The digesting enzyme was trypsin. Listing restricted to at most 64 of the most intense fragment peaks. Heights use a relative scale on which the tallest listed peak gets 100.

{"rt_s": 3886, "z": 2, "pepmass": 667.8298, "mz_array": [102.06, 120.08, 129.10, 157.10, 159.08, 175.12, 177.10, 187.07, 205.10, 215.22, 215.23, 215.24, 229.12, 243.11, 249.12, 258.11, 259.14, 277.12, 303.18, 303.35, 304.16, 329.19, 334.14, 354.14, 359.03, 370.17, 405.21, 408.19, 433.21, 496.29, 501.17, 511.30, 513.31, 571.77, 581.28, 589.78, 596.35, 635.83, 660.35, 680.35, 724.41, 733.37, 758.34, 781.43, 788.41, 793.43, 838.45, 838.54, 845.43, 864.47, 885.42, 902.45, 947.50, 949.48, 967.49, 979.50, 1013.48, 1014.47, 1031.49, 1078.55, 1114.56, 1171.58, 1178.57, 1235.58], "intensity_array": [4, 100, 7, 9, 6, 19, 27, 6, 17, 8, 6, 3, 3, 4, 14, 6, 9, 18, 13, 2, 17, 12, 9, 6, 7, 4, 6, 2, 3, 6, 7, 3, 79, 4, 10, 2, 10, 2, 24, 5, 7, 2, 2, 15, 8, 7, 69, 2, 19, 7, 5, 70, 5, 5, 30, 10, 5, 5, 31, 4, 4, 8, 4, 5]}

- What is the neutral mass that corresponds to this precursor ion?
  That works out to 1333.645 Da: (m/z − 1.00728) × 2.

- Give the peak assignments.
  imm E 102.06
imm F 120.08
a2 129.10
b2 157.10
internal EG-28 159.08
y1 175.12
internal GF-28 177.10
internal EG 187.07
internal GF 205.10
internal GGQ 243.11
internal FE-28 249.12
internal FE 277.12
y2 303.18
b3 304.16
internal GFE 334.14
a4 405.21
b4 433.21
y4-17 496.29
y4 513.31
y10^2+ 589.78
y5-64 596.35
prec-64^2+ 635.83
y5 660.35
y6-64 724.41
b8-64 758.34
y7-64 781.43
y6 788.41
y8-64 838.45
y7 845.43
y8-17 885.42
y8 902.45
y9-64 967.49
y9-18 1013.48
b10-18 1014.47
y9 1031.49
y10-64 1114.56
y11-64 1171.58
y10 1178.57
y11 1235.58

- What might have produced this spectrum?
  VGFEGGQM(+15.99)PLQR (confidence 99%)

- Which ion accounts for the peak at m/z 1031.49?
  m/z 1031.49 = y9; the last 9 residues (EGGQMPLQR), charge 1+.

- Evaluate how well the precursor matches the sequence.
  The deviation from the calculated m/z of 667.8297 is +0.1 ppm.

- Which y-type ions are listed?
  y1, y2, y4, y5, y6, y7, y8, y9, y10 and y11.

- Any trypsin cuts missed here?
  The peptide contains none.